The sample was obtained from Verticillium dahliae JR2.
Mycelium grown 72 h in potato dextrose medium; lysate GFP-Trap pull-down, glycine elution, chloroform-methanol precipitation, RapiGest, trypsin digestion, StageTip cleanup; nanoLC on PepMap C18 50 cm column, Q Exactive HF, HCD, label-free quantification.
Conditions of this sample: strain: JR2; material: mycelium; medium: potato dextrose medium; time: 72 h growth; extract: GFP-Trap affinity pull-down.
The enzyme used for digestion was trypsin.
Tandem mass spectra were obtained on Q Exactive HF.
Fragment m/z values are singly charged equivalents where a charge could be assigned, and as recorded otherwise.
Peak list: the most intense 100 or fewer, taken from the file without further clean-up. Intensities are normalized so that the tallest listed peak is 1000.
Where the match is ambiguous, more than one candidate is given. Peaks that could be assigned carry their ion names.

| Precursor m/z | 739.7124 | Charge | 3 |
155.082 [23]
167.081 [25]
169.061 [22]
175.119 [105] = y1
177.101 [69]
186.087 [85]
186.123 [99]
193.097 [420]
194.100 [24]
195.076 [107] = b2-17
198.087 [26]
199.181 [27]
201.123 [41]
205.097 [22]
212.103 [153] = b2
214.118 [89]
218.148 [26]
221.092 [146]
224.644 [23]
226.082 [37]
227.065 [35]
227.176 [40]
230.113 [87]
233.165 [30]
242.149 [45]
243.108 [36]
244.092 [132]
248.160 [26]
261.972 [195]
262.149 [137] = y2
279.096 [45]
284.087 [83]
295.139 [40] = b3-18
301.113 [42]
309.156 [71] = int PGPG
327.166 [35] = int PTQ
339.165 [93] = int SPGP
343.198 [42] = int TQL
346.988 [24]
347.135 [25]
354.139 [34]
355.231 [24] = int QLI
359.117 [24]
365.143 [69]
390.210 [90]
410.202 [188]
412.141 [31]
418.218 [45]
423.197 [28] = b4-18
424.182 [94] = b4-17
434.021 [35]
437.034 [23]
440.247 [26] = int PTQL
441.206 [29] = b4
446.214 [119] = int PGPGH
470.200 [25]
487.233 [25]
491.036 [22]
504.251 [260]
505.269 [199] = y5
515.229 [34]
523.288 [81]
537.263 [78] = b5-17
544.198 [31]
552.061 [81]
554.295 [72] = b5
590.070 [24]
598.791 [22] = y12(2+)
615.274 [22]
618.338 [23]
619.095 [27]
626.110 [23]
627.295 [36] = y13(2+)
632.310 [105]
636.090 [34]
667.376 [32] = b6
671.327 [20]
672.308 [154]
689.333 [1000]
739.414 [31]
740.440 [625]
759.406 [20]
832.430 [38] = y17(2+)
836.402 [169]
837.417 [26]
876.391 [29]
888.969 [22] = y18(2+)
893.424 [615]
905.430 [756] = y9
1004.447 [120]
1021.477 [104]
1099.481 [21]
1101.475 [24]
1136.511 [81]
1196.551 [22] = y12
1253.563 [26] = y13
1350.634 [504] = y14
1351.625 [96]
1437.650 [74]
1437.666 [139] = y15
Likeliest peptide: NPTQLIISPGPGHPSTDSGVSR
Estimated confidence: secure
Modifications: none | Precursor error: -1.4 ppm | Measured neutral mass: 2216.115 Da | Order not fixed by the main ion series: N1-P2, T3-Q4, P11-H13, P14-D17, S18-V20